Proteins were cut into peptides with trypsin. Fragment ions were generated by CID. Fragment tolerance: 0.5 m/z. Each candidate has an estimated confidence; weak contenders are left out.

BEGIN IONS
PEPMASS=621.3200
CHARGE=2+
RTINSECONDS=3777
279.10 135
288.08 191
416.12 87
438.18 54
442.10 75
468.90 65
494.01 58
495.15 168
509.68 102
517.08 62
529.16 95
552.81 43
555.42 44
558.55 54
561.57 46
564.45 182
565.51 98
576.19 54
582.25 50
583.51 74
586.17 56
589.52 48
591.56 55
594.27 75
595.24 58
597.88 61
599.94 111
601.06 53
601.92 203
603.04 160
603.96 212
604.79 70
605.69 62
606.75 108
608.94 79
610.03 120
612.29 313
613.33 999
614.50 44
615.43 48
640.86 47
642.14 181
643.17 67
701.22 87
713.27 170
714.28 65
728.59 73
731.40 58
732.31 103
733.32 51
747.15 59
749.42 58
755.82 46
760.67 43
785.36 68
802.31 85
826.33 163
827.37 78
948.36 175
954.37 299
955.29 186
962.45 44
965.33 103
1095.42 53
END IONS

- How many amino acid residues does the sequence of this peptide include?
  Its length is 11 residues.

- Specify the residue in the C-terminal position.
  K (lysine).

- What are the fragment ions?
  288.08 [b2], 416.12 [b3], 438.18 [y4], 495.15 [y5], 529.16 [b4], 582.25 [b5-H2O], 612.29 [prec-H2O^2+], 642.14 [y6], 643.17 [y6 iso1], 713.27 [y7], 714.28 [y7 iso1], 747.15 [b6], 826.33 [y8], 827.37 [y8 iso1], 948.36 [b9], 954.37 [y9], 955.29 [y9 iso1], 1095.42 [b10]

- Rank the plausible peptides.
  TWQIAFGSGFK 0.99

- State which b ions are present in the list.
  b2, b3, b4, b6, b9 and b10.

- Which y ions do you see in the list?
  y4, y5, y6, y7, y8 and y9.

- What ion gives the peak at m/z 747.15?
  What appears at m/z 747.15 is b6, namely the first 6 residues (TWQIAF), charge 1+.